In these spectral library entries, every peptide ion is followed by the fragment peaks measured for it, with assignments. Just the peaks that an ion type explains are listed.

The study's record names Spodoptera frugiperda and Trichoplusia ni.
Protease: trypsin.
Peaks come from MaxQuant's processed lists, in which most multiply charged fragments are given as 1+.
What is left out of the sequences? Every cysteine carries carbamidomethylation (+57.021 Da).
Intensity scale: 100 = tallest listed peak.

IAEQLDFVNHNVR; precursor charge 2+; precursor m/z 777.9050
110.072	13	imm H
120.081	13	imm F
157.134	32	a(2)+
173.092	8	internal AE-CO
175.119	26	y(1)+
185.129	51	b(2)+
201.087	18	internal AE
214.155	6	internal QL-CO
229.118	3	internal LD
230.113	3	internal EQ-CO
240.098	26	internal EQ-H2O
242.150	5	internal QL
252.110	6	internal NH
257.161	4	y(2)-NH3+
258.109	26	internal EQ
274.187	8	y(2)+
314.171	18	b(3)+
329.145	28	internal AEQ
357.177	6	internal QLD
376.186	3	internal LDF
388.231	17	y(3)+
414.232	3	a(4)+
442.230	11	b(4)+
486.222	3	internal EQLD
508.264	3	y(4)-NH3+
525.290	23	y(4)+
537.303	5	b(5)-H2O+
555.319	3	b(5)+
612.318	6	y(10)-H2O++
622.307	9	y(5)-NH3+
639.332	51	y(5)+
685.849	3	y(11)++
738.401	39	y(6)+
868.450	4	y(7)-NH3+
885.469	79	y(7)+
983.471	8	y(8)-NH3+
1000.496	100	y(8)+
1096.559	8	y(9)-NH3+
1113.580	62	y(9)+
1223.634	2	y(10)-H2O+
1224.616	31	y(10)-NH3+
1241.639	22	y(10)+
1352.671	11	y(11)-H2O+
1370.684	11	y(11)+
1424.701	3	y(12)-NH3+
1441.726	15	y(12)+
Match confidence: secure

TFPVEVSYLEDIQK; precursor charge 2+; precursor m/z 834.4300
120.081	59	imm F
129.102	21	y(1)-H2O+
130.086	9	y(1)-NH3+
136.076	31	imm Y
147.113	18	y(1)+
221.129	100	a(2)+
249.124	24	b(2)+
257.161	15	y(2)-H2O+
258.145	22	y(2)-NH3+
275.171	17	y(2)+
326.171	93	internal PVE
346.176	5	b(3)+
357.177	4	internal DIQ
358.162	20	internal LED
364.187	6	internal SYL
388.255	21	y(3)+
425.240	27	internal PVEV
493.230	5	internal SYLE
503.283	23	y(4)+
521.224	6	internal YLED
556.276	4	b(5)-H2O+
574.292	7	b(5)+
632.326	20	y(5)+
675.331	5	internal PVEVSY
745.413	22	y(6)+
908.472	21	y(7)+
995.505	60	y(8)+
1094.577	32	y(9)+
1205.608	7	y(10)-H2O+
1223.617	54	y(10)+
1322.686	20	y(11)+
1419.738	19	y(12)+
Match confidence: secure

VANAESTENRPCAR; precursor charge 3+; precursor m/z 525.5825
112.087	4	imm R-NH3
143.118	45	a(2)+
158.092	14	y(1)-NH3+
171.113	26	b(2)+
175.119	53	y(1)+
186.088	21	internal AN
199.072	3	internal ES-H2O
217.083	3	internal ES
246.156	3	y(2)+
285.155	4	b(3)+
486.213	3	y(4)-NH3+
502.240	9	y(8)++
503.240	26	y(4)+
601.271	4	y(10)-H2O++
773.384	29	y(6)+
885.392	4	y(7)-NH3+
1073.481	3	y(9)-NH3+
1090.505	50	y(9)+
1202.519	8	y(10)-NH3+
1219.550	41	y(10)+
1290.584	38	y(11)+
1387.600	21	y(12)-NH3+
1404.627	87	y(12)+
1457.646	49	y(13)-H2O+
1475.665	100	y(13)+
Match confidence: secure

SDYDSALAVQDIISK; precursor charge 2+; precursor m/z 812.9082
129.102	49	y(1)-H2O+
130.086	9	y(1)-NH3+
136.076	100	imm Y
147.113	18	y(1)+
175.072	11	a(2)+
185.056	8	b(2)-H2O+
203.066	28	b(2)+
216.134	5	y(2)-H2O+
234.145	35	y(2)+
342.201	13	internal DII
343.161	15	internal VQD
347.229	26	y(3)+
348.119	11	b(3)-H2O+
357.177	15	internal QDI
366.129	16	b(3)+
414.198	22	internal AVQD
456.246	6	internal VQDI
460.312	13	y(4)+
481.156	11	b(4)+
575.341	12	y(5)+
621.211	9	b(6)-H2O+
639.224	6	b(6)+
686.373	8	y(6)-NH3+
703.399	17	y(6)+
802.467	25	y(7)+
873.503	43	y(8)+
986.587	28	y(9)+
1057.631	11	y(10)+
1144.661	10	y(11)+
1165.505	91	b(11)+
1259.677	5	y(12)+
Match confidence: secure